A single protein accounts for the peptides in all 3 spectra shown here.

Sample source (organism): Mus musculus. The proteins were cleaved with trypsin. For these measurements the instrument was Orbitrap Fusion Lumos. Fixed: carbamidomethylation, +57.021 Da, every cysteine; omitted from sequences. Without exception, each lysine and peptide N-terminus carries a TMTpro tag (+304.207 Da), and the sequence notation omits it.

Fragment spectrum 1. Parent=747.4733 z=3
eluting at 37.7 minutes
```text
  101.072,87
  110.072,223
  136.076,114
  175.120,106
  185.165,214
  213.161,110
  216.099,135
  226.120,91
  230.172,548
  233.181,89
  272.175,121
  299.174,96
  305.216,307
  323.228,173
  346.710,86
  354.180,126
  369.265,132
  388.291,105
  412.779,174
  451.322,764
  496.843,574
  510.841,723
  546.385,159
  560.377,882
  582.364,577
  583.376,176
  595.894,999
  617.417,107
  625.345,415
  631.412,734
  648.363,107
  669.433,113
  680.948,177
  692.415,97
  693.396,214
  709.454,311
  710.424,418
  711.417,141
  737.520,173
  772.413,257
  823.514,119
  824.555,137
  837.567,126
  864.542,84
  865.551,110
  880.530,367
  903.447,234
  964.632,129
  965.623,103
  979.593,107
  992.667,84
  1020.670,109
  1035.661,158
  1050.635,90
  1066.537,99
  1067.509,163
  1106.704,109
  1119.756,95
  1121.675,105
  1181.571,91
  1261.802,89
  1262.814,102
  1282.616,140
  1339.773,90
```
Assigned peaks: 451.322 y1, 582.364 y2, 710.424 y3, 823.514 y4, 880.530 y5, 979.593 y6, 1050.635 y7, 1121.675 y8, 737.520 b1, 369.265 b1²⁺, 824.555 b2, 412.779 b2²⁺, 1020.670 b4, 510.841 b4²⁺, 1119.756 b5, 560.377 b5²⁺, 595.894 b6²⁺, 631.412 b7²⁺, 680.948 b8²⁺, 709.454 b9²⁺, 692.415 y3-H2O, 693.396 y3-NH3, 299.174 int. GIQ, 101.072 Q immonium, 305.216 tag ion
Candidate: KSPVVAAVGIQMK [high, 99%]

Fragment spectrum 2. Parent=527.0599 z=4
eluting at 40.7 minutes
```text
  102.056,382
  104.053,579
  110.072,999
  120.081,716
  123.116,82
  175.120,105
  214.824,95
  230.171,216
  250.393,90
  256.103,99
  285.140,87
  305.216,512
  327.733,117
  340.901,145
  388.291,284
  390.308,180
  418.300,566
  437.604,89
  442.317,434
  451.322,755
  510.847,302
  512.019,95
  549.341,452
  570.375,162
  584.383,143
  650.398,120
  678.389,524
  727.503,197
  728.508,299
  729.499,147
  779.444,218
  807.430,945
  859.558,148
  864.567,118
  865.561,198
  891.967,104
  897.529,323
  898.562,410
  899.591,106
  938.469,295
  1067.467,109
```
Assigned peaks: 451.322 y1, 442.317 y2²⁺, 510.847 y3²⁺, 340.901 y3³⁺, 584.383 y4²⁺, 418.300 b1, 549.341 b2, 678.389 b3, 807.430 b4, 938.469 b5, 390.308 a1, 570.375 int. HK, 102.056 E immonium, 104.053 M immonium, 110.072 H immonium, 120.081 F immonium, 305.216 tag ion
Candidate: IMEEMFHKK [high, 99%]

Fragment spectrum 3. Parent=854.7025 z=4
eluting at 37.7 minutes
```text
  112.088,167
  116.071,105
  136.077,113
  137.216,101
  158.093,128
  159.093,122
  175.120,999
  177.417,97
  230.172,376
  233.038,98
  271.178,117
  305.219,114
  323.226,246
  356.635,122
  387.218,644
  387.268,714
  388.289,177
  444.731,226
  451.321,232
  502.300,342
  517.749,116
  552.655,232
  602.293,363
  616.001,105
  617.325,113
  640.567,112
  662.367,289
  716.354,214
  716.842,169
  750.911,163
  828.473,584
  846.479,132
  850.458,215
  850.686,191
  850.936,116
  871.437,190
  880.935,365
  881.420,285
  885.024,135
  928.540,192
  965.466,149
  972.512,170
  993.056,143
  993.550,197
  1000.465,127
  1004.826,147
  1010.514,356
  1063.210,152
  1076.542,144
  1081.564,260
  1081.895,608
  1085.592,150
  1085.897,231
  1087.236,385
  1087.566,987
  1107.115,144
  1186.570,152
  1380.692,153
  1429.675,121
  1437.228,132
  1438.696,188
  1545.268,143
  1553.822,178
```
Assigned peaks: 175.120 y1, 387.268 y3, 502.300 y4, 617.325 y5, 387.218 y6²⁺, 444.731 y7²⁺, 602.293 y9²⁺, 716.354 y11²⁺, 880.935 y14²⁺, 828.473 b9²⁺, 552.655 b9³⁺, 885.024 b10²⁺, 928.540 b11²⁺, 993.056 b12²⁺, 662.367 b12³⁺, 1107.115 b14²⁺, 1010.514 b20³⁺, 158.093 y1-NH3, 271.178 y2-NH3, 871.437 y7-NH3, 1000.465 y8-NH3, 1186.570 y9-NH3, 850.458 p-NH3⁴⁺, 112.088 R-NH3 immonium, 136.077 Y immonium, 159.093 W immonium, 993.550 b12²⁺+i
Candidate: RKPNYSSVDLSEVEWEDRDDVLR [high, 99%]

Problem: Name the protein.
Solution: Voltage-dependent calcium channel subunit alpha-2/delta-3 (Cacna2d3, Q9Z1L5).

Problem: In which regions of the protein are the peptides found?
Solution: IMEEMFHKK (94-102), RKPNYSSVDLSEVEWEDRDDVLR (550-572), KSPVVAAVGIQMK (811-823).

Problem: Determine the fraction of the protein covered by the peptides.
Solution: 45 of the 1091 residues, or 4%.